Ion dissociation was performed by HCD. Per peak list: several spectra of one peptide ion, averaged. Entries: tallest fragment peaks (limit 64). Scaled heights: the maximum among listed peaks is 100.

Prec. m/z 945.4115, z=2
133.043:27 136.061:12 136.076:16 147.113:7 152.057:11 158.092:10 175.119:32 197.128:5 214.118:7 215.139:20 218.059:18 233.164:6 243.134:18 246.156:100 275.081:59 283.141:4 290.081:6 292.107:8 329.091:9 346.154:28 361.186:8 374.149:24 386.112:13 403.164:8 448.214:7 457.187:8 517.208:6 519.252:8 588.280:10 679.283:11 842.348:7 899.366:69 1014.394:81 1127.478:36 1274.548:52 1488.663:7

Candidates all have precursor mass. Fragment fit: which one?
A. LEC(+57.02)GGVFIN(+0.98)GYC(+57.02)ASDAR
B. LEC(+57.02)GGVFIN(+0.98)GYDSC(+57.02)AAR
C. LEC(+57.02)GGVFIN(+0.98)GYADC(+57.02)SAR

It is A, LEC(+57.02)GGVFIN(+0.98)GYC(+57.02)ASDAR.

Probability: 0.99
Labelled peaks: 246.156 -> y2; 1014.394 -> y9; 899.366 -> y8; 275.081 -> C(+57.02)GG internal; 1274.548 -> y11; 1127.478 -> y10; 175.119 -> y1; 133.043 -> immonium C(cam); 374.149 -> C(+57.02)GGV internal; 215.139 -> a2; 218.059 -> C(+57.02)G internal; 243.134 -> b2; 136.076 -> immonium Y; 679.283 -> y6; 158.092 -> y1-NH3; 403.164 -> b3; 519.252 -> y5; 361.186 -> y3; 214.118 -> GGV internal; 448.214 -> y4; 842.348 -> y7; 517.208 -> b5; 290.081 -> EC(+57.02) internal